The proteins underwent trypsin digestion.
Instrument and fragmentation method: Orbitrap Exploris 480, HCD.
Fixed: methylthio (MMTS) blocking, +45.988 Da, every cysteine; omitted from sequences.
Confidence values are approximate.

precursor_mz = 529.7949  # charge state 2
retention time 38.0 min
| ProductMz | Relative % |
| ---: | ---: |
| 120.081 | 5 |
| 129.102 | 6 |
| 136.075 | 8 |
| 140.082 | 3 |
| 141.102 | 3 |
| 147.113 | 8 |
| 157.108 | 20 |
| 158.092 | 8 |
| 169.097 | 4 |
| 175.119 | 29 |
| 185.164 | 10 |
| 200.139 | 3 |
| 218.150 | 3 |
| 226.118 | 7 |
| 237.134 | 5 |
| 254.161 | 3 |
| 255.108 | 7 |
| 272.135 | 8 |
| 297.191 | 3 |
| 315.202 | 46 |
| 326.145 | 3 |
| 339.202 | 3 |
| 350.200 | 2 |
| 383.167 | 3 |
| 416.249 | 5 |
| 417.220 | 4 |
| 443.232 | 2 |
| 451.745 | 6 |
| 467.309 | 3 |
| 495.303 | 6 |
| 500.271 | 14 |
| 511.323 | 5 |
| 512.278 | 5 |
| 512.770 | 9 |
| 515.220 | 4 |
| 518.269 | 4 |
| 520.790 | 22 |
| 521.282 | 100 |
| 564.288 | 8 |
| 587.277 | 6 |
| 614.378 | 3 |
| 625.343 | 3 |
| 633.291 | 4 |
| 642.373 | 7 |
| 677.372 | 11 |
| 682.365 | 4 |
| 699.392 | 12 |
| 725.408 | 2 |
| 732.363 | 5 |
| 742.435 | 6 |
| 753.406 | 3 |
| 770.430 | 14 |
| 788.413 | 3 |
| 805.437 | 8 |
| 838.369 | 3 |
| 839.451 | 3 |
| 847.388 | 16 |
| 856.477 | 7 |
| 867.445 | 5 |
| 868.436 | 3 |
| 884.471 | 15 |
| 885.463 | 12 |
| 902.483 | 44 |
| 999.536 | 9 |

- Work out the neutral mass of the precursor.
  Multiplying (m/z − 1.00728) by 2 gives a neutral mass of 1057.575 Da.

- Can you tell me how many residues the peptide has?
  The peptide has 9 residues.

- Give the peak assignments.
  120.08 (Imm-F); 157.11 (y1-H2O); 158.09 (y1-NH3); 175.12 (y1); 226.12 (int. PQ); 237.13 (b2-NH3); 254.16 (b2); 272.14 (y2-NH3); 339.20 (int. PQL); 350.20 (b6 2+); 417.22 (y4); 443.23 (y8-NH3 2+); 451.75 (y8 2+); 467.31 (a4); 495.30 (b4); 520.79 (prec-H2O 2+); 521.28 (prec-NH3 2+); 564.29 (y5); 614.38 (a5); 625.34 (b5-NH3); 642.37 (b5); 677.37 (y6); 682.37 (b6-NH3); 699.39 (b6); 742.44 (a7); 753.41 (b7-NH3); 770.43 (b7); 805.44 (y7); 856.48 (a8); 867.45 (b8-NH3); 884.47 (b8); 885.46 (y8-NH3); 902.48 (y8)

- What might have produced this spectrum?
  - RPQLFGANR (0.99)

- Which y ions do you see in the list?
  y1, y4, y5, y6, y7 and y8.

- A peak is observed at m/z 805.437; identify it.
  Ion: y7. m/z: 805.437. Corresponds to the last 7 residues (QLFGANR), charge 1+.

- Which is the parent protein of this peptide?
  Eukaryotic translation initiation factor 3 subunit A (Mp_4g02610, A0AAF6B5K3), residues 916 to 924 (other genes whose proteins hold it: 1).

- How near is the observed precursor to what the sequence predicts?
  Calculated m/z: 529.7963; error: -2.7 ppm.